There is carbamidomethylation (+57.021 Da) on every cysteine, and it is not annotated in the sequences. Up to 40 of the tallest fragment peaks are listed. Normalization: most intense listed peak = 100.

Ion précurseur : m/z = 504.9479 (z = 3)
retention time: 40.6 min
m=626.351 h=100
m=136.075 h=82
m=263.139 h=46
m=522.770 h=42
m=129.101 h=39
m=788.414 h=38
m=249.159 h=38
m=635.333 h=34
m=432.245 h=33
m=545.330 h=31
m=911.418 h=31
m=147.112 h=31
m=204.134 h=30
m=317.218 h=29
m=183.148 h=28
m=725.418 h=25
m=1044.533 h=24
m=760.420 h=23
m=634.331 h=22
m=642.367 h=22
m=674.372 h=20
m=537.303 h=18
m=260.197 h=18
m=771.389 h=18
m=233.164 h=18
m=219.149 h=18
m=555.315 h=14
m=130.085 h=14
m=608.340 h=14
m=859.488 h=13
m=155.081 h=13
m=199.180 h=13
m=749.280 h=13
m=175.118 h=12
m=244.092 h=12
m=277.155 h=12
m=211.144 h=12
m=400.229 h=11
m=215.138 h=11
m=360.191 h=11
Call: KPDLTAVNELDLGK [0.99]
PTMs: none
Molecular formula: C66H113N17O23
Calculated monoisotopic mass: 1511.8195 Da
Residues whose order the peaks leave open: K1-T5
Identified fragments: y1-H2O 129.101; y1-NH3 130.085; y1 147.112; y2 204.134; LT internal 215.138; NE internal 244.092; y3 317.218; y4 432.245; b5-H2O 537.303; y5 545.330; b5 555.315; b6-H2O 608.340; b6 626.351; y12-H2O^2+ 635.333; y6 674.372; b7 725.418; y7-NH3 771.389; y7 788.414

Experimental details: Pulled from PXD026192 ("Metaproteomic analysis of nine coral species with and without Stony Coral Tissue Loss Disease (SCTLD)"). Sample details: organism: Dichocoenia stokesii; material: coral nubbin (tissue with skeleton). Proteins were digested with trypsin. Mass spectrometer: Orbitrap Fusion Lumos.